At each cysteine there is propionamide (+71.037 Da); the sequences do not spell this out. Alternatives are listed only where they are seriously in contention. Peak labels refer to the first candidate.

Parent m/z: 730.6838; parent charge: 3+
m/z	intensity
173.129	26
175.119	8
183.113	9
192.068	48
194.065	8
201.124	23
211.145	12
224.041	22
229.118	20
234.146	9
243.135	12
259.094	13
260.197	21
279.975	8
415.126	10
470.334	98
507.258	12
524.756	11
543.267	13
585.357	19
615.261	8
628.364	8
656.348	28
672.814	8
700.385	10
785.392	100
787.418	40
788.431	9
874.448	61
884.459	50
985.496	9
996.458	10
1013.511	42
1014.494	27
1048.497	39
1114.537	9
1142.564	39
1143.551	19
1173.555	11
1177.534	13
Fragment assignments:
y2 +IK 260.197
y4 +PI 470.334
y5 +D 585.357
y6 +D 700.385
y7 +S 787.418
y8 +S 874.448
y9 +C 1048.497
y9²⁺ 524.756
y10 +E 1177.534
b4 543.267
b5 +L 656.348
b6 +E 785.392
b7 +V 884.459
b8 +E 1013.511
b8²⁺ 507.258
b9 +E 1142.564
internal EV-CO 201.124
internal PI 211.145
internal EV 229.118
internal LE 243.135
internal EE 259.094
Top candidate: WREALEVEECSSDDPIIK
Confidence in the match: 99%
Modifications: only the fixed ones
Elemental formula: C94H148N24O34S
Calculated mass: 2189.0310 Da
Intensity explained: 72%
Backbone bonds with an ion: 12 of 17
Source protein: E3 ubiquitin-protein ligase Praja-2 (Pja2, Q80U04)
Precursor neutral mass: 2189.030 Da

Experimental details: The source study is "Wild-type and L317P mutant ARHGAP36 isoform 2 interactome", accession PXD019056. Source organism: Mus musculus. Conditions of this sample: strain: NIH-3T3; material: fibroblast cells; treatment: retroviral transduction of ARHGAP36-LAP; time: 24 hours after transduction; medium: DMEM with 10% calf serum; extract: LAP tandem affinity purification (anti-GFP and S-protein beads), on-bead digest. The protease here was trypsin.